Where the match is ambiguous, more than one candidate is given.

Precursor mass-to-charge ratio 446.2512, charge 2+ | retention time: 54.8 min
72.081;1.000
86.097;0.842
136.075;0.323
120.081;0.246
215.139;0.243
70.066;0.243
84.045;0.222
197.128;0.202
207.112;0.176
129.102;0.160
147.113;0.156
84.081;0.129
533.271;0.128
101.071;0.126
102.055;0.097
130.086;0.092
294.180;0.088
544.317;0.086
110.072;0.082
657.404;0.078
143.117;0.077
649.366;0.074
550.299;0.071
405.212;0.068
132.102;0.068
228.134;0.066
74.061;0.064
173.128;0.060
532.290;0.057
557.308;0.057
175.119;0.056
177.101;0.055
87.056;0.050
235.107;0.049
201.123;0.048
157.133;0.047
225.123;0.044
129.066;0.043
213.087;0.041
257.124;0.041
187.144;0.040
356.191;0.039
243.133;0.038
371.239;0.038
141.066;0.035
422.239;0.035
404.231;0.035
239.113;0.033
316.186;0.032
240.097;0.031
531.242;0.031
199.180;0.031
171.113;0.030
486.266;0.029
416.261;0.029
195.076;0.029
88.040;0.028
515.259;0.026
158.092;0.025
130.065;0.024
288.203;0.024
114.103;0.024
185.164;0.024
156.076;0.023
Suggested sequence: ELVQQFK
Estimated probability: 99%
Mods: none | Molecular formula: C41H66N10O12 | Precursor error: +1.9 ppm | Bond coverage: 5 of 6 | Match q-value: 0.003 | From protein: Epiplakin isoform X1 (eppk1, A0AC58HX54) | Species: Danio rerio | Measured neutral mass: 890.488 Da
Fragment annotation: 72.081 (imm V), 84.045 (imm E-H2O), 84.081 (imm K-NH3), 86.097 (imm L/I), 101.071 (imm Q), 102.055 (a(1)), 120.081 (imm F), 129.102 (y(1)-H2O), 130.086 (y(1)-NH3), 147.113 (y(1)), 215.139 (a(2)), 225.123 (b(2)-H2O), 228.134 (int(VQ)), 243.133 (b(2)), 257.124 (int(QQ)), 294.180 (y(2)), 356.191 (int(VQQ)), 404.231 (y(3)-H2O), 405.212 (y(3)-NH3), 422.239 (y(3)), 532.290 (y(4)-H2O), 533.271 (y(4)-NH3), 550.299 (y(4)), 649.366 (y(5))

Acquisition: Species of origin: Danio rerio. Peptides were generated by digestion with trypsin. Acquired on Q Exactive.